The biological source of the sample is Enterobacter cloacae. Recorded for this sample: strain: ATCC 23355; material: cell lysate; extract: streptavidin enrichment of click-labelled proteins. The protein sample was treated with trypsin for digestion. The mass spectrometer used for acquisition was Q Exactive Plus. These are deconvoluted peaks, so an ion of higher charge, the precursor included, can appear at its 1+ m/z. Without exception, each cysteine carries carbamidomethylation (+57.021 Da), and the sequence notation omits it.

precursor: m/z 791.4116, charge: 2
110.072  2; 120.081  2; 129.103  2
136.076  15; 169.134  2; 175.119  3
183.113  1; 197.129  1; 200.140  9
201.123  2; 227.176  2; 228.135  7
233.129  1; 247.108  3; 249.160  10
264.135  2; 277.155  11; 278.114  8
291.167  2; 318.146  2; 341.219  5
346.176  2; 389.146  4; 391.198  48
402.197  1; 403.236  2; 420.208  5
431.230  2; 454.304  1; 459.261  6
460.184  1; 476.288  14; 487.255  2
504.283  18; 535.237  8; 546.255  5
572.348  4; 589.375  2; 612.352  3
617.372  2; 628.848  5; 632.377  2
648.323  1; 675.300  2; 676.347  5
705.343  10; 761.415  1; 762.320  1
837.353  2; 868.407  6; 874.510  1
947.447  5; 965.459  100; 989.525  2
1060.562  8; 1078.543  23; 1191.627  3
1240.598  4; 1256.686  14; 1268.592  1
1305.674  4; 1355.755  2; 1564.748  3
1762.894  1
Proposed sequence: LYNIIPYGIDESGK
Chance of being right: 0.99
Lower-ranked matches: -
Modifications: none; Formula: C73H112N16O23; Calculated monoisotopic mass: 1580.8086 Da; Precursor mass error: +0.0 ppm; Intensity explained: 78%; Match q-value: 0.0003; Order not fixed by the main ion series: L1-Y2, S12-K14
Fragment annotation:
110.072  2 (?); 120.081  2 (?); 129.103  2 (y1-H2O)
136.076  15 (Y immonium); 169.134  2 (?); 175.119  3 (?)
183.113  1 (?); 197.129  1 (?); 200.140  9 (int. NI-CO)
201.123  2 (?); 227.176  2 (int. II); 228.135  7 (int. NI)
233.129  1 (?); 247.108  3 (?); 249.160  10 (a2)
264.135  2 (?); 277.155  11 (b2); 278.114  8 (int. YN)
291.167  2 (y3); 318.146  2 (int. PYG); 341.219  5 (int. NII)
346.176  2 (?); 389.146  4 (?); 391.198  48 (b3)
402.197  1 (y4-H2O); 403.236  2 (?); 420.208  5 (y4)
431.230  2 (int. IPYG); 454.304  1 (?); 459.261  6 (?)
460.184  1 (?); 476.288  14 (a4); 487.255  2 (b4-NH3)
504.283  18 (b4); 535.237  8 (y5); 546.255  5 (int. PYGID)
572.348  4 (?); 589.375  2 (a5); 612.352  3 (?)
617.372  2 (b5); 628.848  5 (?); 632.377  2 (?)
648.323  1 (y6); 675.300  2 (int. PYGIDE); 676.347  5 (?)
705.343  10 (y7); 761.415  1 (?); 762.320  1 (?)
837.353  2 (?); 868.407  6 (y8); 874.510  1 (?)
947.447  5 (y9-H2O); 965.459  100 (y9); 989.525  2 (?)
1060.562  8 (?); 1078.543  23 (y10); 1191.627  3 (y11)
1240.598  4 (?); 1256.686  14 (?); 1268.592  1 (?)
1305.674  4 (y12); 1355.755  2 (?); 1564.748  3 (?)
1762.894  1 (?)